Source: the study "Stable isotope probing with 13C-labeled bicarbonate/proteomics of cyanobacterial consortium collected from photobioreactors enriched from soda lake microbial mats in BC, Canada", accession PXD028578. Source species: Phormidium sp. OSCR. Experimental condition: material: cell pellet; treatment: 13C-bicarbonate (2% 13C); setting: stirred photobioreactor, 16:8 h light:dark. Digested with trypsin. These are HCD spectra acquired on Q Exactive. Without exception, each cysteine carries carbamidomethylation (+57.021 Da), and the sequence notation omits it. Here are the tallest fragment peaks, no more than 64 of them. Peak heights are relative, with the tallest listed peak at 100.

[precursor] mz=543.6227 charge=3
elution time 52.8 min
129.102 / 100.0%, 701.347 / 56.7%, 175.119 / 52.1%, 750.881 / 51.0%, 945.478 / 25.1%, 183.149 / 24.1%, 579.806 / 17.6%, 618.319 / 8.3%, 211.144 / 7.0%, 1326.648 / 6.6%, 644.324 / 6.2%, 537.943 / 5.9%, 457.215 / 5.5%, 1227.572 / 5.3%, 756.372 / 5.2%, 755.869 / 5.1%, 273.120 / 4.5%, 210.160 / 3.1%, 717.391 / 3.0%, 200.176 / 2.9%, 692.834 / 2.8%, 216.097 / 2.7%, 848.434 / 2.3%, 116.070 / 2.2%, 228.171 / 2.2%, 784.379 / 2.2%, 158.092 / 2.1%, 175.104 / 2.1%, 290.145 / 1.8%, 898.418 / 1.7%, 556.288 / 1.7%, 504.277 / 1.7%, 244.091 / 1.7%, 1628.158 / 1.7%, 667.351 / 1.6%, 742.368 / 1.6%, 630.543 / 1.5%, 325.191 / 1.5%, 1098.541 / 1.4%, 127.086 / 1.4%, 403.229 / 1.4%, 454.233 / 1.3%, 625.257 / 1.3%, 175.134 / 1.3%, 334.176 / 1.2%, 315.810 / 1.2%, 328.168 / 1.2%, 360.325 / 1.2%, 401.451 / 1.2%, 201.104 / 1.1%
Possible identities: {"KVNEGRPMVNTIDR": "confident"}
Error: -0.1 ppm | Explained intensity: 62% | Cleavages seen: 12 of 13 | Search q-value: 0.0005 | Specificity: one end was not made by the enzyme | Stretches of unproven order: G5-R6
Assigned peaks: y1-NH3 (158.092) | y1 (175.119) | a2 (200.176) | b2-H2O (210.160) | b2-NH3 (211.144) | int(NT) (216.097) | b2 (228.171) | int(NE) (244.091) | y2-NH3 (273.120) | y2 (290.145) | int(PMV) (328.168) | b6-NH3++ (334.176) | y3 (403.229) | b4-NH3 (454.233) | int(NEGR) (457.215) | y4 (504.277) | precursor-NH3+++ (537.943) | y10++ (579.806) | y5 (618.319) | y11++ (644.324) | b6-NH3 (667.351) | y12-NH3++ (692.834) | y12++ (701.347) | y6 (717.391) | y13-NH3++ (742.368) | y13++ (750.881) | y7 (848.434) | y8 (945.478)